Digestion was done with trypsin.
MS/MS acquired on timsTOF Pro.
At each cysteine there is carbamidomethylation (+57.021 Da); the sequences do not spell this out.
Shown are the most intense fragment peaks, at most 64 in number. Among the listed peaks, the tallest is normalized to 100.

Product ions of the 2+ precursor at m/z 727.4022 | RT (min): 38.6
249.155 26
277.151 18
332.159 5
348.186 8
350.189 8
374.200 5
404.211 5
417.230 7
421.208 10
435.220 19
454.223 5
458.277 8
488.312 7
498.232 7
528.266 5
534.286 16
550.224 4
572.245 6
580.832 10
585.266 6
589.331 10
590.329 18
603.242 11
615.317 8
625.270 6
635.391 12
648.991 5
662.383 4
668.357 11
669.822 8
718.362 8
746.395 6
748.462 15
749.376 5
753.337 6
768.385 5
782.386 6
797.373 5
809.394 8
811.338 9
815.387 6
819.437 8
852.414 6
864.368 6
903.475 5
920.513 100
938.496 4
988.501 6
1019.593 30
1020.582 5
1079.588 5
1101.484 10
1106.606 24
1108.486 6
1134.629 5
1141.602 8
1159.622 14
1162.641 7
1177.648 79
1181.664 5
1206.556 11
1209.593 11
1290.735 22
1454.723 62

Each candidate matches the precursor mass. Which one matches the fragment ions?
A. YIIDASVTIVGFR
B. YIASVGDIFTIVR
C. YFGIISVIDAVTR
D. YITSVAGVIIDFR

(B)

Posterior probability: 0.99
Labelled peaks: a2 at 249.16 | b2 at 277.15 | b3 at 348.19 | b4 at 435.22 | y4 at 488.31 | b5 at 534.29 | y11^2+ at 589.33 | y5 at 635.39 | y6 at 748.46 | b8 at 819.44 | y8-NH3 at 903.48 | y8 at 920.51 | y9 at 1019.59 | y10 at 1106.61 | y11-H2O at 1159.62 | y11 at 1177.65 | y12 at 1290.74